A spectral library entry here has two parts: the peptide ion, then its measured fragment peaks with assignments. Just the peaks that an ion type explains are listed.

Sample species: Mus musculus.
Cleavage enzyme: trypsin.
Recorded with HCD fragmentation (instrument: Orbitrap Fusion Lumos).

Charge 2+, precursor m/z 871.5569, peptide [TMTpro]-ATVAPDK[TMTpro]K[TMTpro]
1. 1095.705/999 y4
2. 376.252/620 b1
3. 576.369/583 b3
4. 883.624/535 y2
5. 477.301/441 b2
6. 647.407/391 b4
7. 1166.746/309 y5
8. 348.256/307 a1
9. 305.214/240 cleaved tag
10. 451.323/223 y1
11. 548.372/217 a3
Confidence in the match: almost certain

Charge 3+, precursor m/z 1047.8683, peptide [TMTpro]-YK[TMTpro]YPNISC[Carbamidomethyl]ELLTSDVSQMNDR
1. 882.468/999 b9^2
2. 637.875/741 b5^2
3. 1152.493/675 y10
4. 175.119/577 y1
5. 849.387/535 y7
6. 939.012/481 b10^2
7. 1265.579/470 y11
8. 1051.450/446 y9
9. 532.325/422 b3^2
10. 737.932/412 b7^2
11. 305.216/327 cleaved tag
12. 1378.663/320 y12
13. 1063.639/237 b3
14. 468.278/234 b1
15. 750.319/229 y6
16. 694.417/215 b6^2
17. 817.948/208 b8^2
18. 964.412/202 y8
19. 440.284/163 a1
20. 450.792/151 b2^2
Confidence in the match: almost certain

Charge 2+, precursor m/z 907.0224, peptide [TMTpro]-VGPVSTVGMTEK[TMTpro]
1. 404.283/999 b1
2. 451.320/528 y1
3. 305.214/446 cleaved tag
4. 461.305/346 b2
5. 376.289/299 a1
6. 869.476/270 y5
7. 657.426/180 b4
8. 580.363/166 y2
9. 681.409/144 y3
10. 1409.776/114 y11
11. 944.580/104 b7
Confidence in the match: almost certain

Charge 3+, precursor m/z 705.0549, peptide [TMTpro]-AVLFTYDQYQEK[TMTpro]
1. 588.405/999 b3
2. 136.076/937 Y immonium
3. 451.320/766 y1
4. 735.473/715 b4
5. 580.363/656 y2
6. 475.320/651 b2
7. 836.523/442 b5
8. 708.422/400 y3
9. 376.252/354 b1
10. 818.511/343 b5-H2O
11. 120.081/285 F immonium
12. 691.395/282 y3-NH3
13. 871.486/224 y4
14. 305.215/179 cleaved tag
15. 1114.611/175 b7
16. 237.123/150 int. TY-CO
17. 244.093/140 int. DQ
18. 279.098/139 int. YD
19. 562.354/128 y2-H2O
20. 380.145/112 int. TYD
21. 345.709/110 y3-H2O^2
22. 247.108/109 int. TY-H2O
23. 101.071/99 Q immonium
24. 231.113/98 int. FT-H2O
25. 265.118/97 int. TY
26. 690.411/96 y3-H2O
27. 292.130/94 int. QY
28. 407.156/84 int. YDQ
29. 707.476/69 a4
30. 362.134/63 int. TYD-H2O
31. 1242.668/62 b8
32. 981.571/53 b6-H2O
33. 251.102/46 int. YD-CO
34. 348.256/45 a1
35. 560.409/42 a3
36. 249.123/41 int. FT
37. 447.326/41 a2
38. 258.108/36 int. QE
39. 982.514/36 y5-NH3
Confidence in the match: almost certain